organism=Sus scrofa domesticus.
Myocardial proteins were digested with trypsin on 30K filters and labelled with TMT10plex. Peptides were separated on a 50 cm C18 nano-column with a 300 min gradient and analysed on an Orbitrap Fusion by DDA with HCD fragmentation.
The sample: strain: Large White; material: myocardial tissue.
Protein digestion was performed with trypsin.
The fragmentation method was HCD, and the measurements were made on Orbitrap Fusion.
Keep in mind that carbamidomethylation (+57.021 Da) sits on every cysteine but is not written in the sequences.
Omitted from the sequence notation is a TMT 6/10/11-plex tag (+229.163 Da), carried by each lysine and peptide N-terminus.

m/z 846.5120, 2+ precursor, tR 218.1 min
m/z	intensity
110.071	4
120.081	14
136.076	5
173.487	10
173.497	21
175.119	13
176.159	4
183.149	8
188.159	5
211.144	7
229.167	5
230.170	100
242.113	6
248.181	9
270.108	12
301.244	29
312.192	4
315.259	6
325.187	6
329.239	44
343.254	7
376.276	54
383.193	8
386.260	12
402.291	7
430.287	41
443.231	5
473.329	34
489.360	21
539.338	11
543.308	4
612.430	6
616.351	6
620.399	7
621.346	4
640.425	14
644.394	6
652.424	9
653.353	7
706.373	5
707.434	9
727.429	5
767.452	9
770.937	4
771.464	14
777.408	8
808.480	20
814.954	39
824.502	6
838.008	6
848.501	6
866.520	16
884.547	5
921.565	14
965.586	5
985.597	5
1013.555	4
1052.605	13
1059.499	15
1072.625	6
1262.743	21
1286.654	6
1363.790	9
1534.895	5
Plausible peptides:
1) VTPIMITSMLK, 99%
Modified residues: only the fixed ones
Calculated monoisotopic mass: 1691.0131 Da
Precursor mass error: -2.2 ppm
Matched intensity: 56%
Bonds covered: 9 of 10
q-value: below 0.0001
Order not fixed by the main ion series: P3-I4
Annotation:
110.071	4	none
120.081	14	none
136.076	5	none
173.487	10	none
173.497	21	none
175.119	13	none
176.159	4	none
183.149	8	int(PI-CO)
188.159	5	none
211.144	7	int(PI)
229.167	5	none
230.170	100	cleaved tag
242.113	6	none
248.181	9	none
270.108	12	none
301.244	29	a1
312.192	4	int(TPI)
315.259	6	none
325.187	6	none
329.239	44	b1
343.254	7	none
376.276	54	y1
383.193	8	none
386.260	12	none
402.291	7	a2
430.287	41	b2
443.231	5	int(TPIM)
473.329	34	none
489.360	21	y2
539.338	11	none
543.308	4	none
612.430	6	a4
616.351	6	none
620.399	7	y3
621.346	4	none
640.425	14	b4
644.394	6	none
652.424	9	none
653.353	7	none
706.373	5	none
707.434	9	y4
727.429	5	none
767.452	9	none
770.937	4	none
771.464	14	b5
777.408	8	none
808.480	20	y5
814.954	39	none
824.502	6	none
838.008	6	precursor-NH3++
848.501	6	none
866.520	16	none
884.547	5	b6
921.565	14	y6
965.586	5	none
985.597	5	b7
1013.555	4	none
1052.605	13	y7
1059.499	15	none
1072.625	6	b8
1262.743	21	y9
1286.654	6	none
1363.790	9	y10
1534.895	5	none